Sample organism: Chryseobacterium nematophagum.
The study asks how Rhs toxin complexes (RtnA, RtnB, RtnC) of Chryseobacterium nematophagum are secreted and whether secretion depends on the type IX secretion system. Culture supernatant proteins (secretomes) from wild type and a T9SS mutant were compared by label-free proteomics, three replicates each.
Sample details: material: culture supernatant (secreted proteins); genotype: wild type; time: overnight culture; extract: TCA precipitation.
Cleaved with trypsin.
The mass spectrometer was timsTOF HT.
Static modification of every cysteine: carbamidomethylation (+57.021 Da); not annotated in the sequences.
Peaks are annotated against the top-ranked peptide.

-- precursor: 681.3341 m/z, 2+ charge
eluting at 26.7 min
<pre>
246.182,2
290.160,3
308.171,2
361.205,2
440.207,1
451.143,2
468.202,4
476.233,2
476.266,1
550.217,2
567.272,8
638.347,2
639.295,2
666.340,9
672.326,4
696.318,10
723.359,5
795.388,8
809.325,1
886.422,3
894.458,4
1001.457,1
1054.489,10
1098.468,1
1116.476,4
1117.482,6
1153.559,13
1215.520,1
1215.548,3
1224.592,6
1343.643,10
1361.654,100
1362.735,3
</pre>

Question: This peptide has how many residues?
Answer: Peptide length = 12 residues.

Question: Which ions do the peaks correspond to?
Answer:
246.18,y2
290.16,b3-H2O
308.17,b3
361.21,y3
440.21,a4
451.14,internal GYDD
468.20,b4
476.23,y4
567.27,b5
638.35,a6
639.30,y5
666.34,b6
672.33,prec-H2O²⁺
696.32,y6
723.36,b7
795.39,y7
886.42,b8
894.46,y8
1001.46,b9
1054.49,y9
1098.47,b10-H2O
1116.48,b10
1153.56,y10
1215.55,b11
1224.59,y11
1361.65,prec

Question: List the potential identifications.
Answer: HAVCVVGYDDVK
Probability correct: 0.99

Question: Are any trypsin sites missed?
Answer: Count: 0.